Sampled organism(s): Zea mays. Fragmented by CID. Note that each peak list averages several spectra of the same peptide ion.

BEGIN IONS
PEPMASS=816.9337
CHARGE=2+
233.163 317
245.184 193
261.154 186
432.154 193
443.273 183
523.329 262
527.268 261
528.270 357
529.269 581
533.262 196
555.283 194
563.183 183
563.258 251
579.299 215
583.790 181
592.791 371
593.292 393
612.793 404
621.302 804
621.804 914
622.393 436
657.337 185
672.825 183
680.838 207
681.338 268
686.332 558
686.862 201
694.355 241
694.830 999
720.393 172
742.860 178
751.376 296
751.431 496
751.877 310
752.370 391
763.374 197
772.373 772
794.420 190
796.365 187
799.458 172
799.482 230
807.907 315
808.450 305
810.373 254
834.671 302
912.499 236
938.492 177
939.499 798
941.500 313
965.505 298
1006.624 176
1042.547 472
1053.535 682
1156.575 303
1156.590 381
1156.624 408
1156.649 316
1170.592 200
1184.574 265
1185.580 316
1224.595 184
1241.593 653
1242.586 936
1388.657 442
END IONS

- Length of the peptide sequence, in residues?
  The peptide is 15 residues long.

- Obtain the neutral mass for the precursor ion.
  1631.853 Da. Working: subtract the proton mass 1.00728 from the m/z, then multiply by 2.

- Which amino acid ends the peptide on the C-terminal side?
  Leucine or isoleucine, symbol L/I.

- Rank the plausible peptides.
  GLRPVVEGMNMGFLL (firm, 99%)

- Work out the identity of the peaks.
  694.830 = b13^2+, 1242.586 = b12 M+1, 621.804 = b12^2+ M+1, 621.302 = b12^2+, 939.499 = b9, 1053.535 = b10, 1241.593 = b12, 686.332 = b13-NH3^2+, 751.431 = b7, 1388.657 = b13, 622.393 = b6, 612.793 = b12-NH3^2+, 593.292 = b11^2+ M+1, 752.370 = b14^2+ M+2, 592.791 = b11^2+, 233.163 = int(FL-CO), 1185.580 = b11 M+1, 807.907 = prec-H2O^2+, 751.877 = b14^2+ M+1, 808.450 = b8, 1156.575 = a11, 751.376 = b14^2+, 1184.574 = b11, 523.329 = b5, 527.268 = b10^2+, 694.355 = y6, 245.184 = y2, 432.154 = int(EGMN), 261.154 = int(FL), 583.790 = b11-H2O^2+, 742.860 = b14-NH3^2+